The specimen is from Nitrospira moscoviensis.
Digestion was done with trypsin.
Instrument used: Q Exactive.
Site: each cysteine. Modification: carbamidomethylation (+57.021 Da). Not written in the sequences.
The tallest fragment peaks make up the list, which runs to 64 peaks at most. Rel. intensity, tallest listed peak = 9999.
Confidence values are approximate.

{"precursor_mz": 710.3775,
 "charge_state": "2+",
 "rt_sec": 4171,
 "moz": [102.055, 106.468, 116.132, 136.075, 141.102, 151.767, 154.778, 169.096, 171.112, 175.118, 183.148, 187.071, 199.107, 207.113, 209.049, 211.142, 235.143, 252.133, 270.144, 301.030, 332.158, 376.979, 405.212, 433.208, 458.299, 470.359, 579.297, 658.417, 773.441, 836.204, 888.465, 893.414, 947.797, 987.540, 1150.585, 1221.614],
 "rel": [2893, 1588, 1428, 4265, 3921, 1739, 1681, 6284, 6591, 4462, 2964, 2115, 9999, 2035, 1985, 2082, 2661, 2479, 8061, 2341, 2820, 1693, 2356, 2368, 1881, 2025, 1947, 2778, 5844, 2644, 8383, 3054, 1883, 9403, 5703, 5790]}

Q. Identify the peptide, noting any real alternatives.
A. TPAYVDDSLAVLR
Confidence: almost certain, 99%
Other contenders: nothing close

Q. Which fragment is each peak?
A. 136.075 is Imm-Y | 141.102 is internal PA-28 | 169.096 is internal PA | 171.112 is a2 | 175.118 is y1 | 199.107 is b2 | 252.133 is b3-18 | 270.144 is b3 | 332.158 is internal PAY | 405.212 is a4 | 433.208 is b4 | 458.299 is y4 | 658.417 is y6 | 773.441 is y7 | 888.465 is y8 | 987.540 is y9 | 1150.585 is y10

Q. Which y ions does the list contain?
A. y1, y4, y6, y7, y8, y9 and y10.

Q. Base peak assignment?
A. m/z 199.107 is b2: the first 2 residues (TP), charge 1+.